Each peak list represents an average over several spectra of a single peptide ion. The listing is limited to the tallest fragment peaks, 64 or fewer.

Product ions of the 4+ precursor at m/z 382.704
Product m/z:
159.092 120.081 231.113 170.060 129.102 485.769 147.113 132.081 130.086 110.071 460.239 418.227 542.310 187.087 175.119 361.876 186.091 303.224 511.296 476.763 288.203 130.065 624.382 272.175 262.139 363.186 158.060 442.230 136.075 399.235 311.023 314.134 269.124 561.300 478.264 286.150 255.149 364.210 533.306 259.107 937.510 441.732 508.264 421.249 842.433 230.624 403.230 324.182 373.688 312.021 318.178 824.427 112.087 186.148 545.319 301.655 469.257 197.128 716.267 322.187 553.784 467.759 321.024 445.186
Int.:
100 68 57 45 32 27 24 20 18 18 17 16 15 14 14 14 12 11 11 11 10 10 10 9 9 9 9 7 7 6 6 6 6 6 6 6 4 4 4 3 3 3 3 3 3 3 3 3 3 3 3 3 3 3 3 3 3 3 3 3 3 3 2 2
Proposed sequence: E[Glu->pyro-Glu]FWIERPKPTDK
Confidence: 0.99
Molecular formula: C72H106N18O19; Theoretical neutral mass: 1526.7882 Da; Source protein: Glucans biosynthesis protein G (mdoG, P33136); Location: 190-201
Ions assigned: y1 at 147.113, y2 at 262.139, y3 at 363.186, y4 at 460.239, y4²⁺ at 230.624, y7²⁺ at 421.249, y8²⁺ at 485.769, y8³⁺ at 324.182, y9²⁺ at 542.310, y9³⁺ at 361.876, y10⁴⁺ at 318.178, b2 at 259.107, b3 at 445.186, y1-H2O at 129.102, y1-NH3 at 130.086, y4-H2O at 442.230, y8-H2O²⁺ at 476.763, y9-H2O²⁺ at 533.306, a2 at 231.113, ER internal at 286.150, PTD internal at 314.134, IER internal at 399.235, ERPK internal at 511.296, immonium R-NH3 at 112.087, immonium F at 120.081, immonium W at 159.092

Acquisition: The analysed material came from Escherichia coli. Precursor fragmentation: HCD.